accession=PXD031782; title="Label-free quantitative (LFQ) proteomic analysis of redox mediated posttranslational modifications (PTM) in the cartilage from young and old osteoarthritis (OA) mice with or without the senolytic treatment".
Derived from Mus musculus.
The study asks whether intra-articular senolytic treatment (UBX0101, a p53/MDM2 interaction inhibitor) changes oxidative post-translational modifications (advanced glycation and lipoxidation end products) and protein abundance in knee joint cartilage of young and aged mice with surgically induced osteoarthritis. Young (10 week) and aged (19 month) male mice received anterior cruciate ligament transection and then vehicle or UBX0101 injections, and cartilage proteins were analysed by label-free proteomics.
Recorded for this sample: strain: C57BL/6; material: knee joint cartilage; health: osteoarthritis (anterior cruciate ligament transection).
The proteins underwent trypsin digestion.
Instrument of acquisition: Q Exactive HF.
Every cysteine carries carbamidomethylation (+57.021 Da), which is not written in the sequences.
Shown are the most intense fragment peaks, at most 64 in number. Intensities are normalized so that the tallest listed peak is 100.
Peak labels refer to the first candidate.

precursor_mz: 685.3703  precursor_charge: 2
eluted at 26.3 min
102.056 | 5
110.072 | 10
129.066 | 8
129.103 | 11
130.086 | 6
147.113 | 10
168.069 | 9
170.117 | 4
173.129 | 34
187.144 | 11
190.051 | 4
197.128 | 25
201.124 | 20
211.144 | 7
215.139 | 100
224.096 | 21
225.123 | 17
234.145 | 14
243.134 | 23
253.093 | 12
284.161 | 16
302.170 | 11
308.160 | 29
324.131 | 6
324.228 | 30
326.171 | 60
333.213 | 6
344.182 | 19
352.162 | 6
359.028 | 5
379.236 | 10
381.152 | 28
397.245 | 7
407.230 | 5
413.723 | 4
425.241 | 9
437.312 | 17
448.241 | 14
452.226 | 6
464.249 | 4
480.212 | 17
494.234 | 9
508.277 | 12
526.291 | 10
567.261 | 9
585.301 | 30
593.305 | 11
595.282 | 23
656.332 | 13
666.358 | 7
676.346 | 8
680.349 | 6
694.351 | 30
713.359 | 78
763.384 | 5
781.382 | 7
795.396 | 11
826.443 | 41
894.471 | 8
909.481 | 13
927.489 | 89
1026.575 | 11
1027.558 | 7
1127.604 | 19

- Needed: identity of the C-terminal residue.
  Lysine, written K.

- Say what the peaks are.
  102.056  a1
110.072  immonium H
129.066  int GA
129.103  y1-H2O
130.086  y1-NH3
147.113  y1
173.129  int TV-CO
201.124  int TV
215.139  a2
225.123  b2-H2O
234.145  y2
243.134  b2
253.093  int HD
284.161  int TVT-H2O
302.170  int TVT
324.131  int AHD
326.171  b3-H2O
333.213  y3
344.182  b3
352.162  int HDV
381.152  int GAHD
413.723  y8^2
425.241  b4-H2O
448.241  y4
464.249  y9^2
526.291  b5-H2O
585.301  y5
656.332  y6
713.359  y7
826.443  y8
909.481  y9-H2O
927.489  y9
1127.604  y11

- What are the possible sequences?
  * EITVTLGAHDVSK (prob. 99%)

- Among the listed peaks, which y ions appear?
  y1, y2, y3, y4, y5, y6, y7, y8, y9 and y11.

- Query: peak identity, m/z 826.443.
  Identity of m/z 826.443: y8 - the last 8 residues (LGAHDVSK), charge 1+.